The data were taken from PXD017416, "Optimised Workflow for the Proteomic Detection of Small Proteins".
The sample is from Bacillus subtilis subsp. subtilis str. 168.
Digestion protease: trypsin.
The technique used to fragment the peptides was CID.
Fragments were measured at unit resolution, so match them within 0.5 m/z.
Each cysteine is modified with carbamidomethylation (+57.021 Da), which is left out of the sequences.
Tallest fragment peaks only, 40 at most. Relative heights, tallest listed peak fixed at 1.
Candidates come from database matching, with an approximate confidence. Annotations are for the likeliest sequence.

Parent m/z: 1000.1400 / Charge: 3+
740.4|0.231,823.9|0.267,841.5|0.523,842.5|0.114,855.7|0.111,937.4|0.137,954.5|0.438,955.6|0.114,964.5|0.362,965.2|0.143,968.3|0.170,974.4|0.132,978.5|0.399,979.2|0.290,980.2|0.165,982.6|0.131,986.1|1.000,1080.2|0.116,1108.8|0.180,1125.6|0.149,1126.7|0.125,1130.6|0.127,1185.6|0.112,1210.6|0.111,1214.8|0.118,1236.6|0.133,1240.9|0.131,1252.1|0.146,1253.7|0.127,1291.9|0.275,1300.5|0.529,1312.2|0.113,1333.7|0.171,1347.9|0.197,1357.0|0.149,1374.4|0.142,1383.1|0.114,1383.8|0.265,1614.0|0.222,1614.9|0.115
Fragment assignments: y6 at 740.4, y7 at 841.5, y8 at 954.5, y9 at 1125.6, y10 at 1253.7, y22 2+ at 1300.5, y23 2+ at 1357.0, b11 at 1214.8, b15 2+ at 823.9, b22 2+ at 1252.1, b23 2+ at 1333.7, b24 2+ at 1383.1, y10-NH3 at 1236.6, y23-H2O 2+ at 1347.9, y7 13C at 842.5, y8 13C at 955.6, y9 13C at 1126.7
Suggested sequence: NGDITEDELRASTEDVQK(+43.01)LTDEYVSK
Conf.: 40%
Close rivals: anything else, 60%
Precursor neutral mass: 2997.398 Da